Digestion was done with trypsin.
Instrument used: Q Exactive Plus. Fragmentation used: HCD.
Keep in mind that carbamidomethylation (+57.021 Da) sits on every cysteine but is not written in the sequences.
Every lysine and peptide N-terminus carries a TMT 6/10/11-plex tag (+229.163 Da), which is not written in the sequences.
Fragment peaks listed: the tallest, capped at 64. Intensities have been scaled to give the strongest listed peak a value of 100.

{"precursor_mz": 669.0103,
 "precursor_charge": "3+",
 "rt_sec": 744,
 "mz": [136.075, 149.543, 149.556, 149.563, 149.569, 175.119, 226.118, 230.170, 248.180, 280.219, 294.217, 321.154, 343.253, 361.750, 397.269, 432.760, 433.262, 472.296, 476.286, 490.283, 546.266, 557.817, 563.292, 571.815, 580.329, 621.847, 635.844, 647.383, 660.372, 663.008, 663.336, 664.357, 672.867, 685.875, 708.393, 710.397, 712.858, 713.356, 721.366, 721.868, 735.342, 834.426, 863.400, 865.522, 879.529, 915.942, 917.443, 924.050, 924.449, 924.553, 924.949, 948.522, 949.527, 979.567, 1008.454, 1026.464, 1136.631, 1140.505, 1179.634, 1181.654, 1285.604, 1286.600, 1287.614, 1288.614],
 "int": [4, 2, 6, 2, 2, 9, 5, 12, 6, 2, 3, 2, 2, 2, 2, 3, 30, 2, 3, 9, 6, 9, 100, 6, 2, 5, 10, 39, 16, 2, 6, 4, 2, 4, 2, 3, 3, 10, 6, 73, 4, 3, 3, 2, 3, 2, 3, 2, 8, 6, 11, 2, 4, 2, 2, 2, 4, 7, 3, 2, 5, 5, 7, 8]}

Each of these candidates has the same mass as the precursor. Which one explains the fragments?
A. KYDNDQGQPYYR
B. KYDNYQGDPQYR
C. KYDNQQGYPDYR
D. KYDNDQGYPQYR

Answer: B, KYDNYQGDPQYR.

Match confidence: 99%
Annotated peaks: immonium Y 136.075 | y1 175.119 | PQ internal 226.118 | whole tag 230.170 | b1^2+ 294.217 | y2-NH3 321.154 | b3^2+ 433.262 | b4^2+ 490.283 | y4-NH3 546.266 | y4 563.292 | b5^2+ 571.815 | b6^2+ 635.844 | precursor-H2O^3+ 663.008 | precursor-NH3^3+ 663.336 | b7^2+ 664.357 | b8-H2O^2+ 712.858 | b8-NH3^2+ 713.356 | b8^2+ 721.868 | y6 735.342 | b10^2+ 834.426 | y7 863.400 | b3 865.522 | b4 979.567 | y8-H2O 1008.454 | y8 1026.464 | y9 1140.505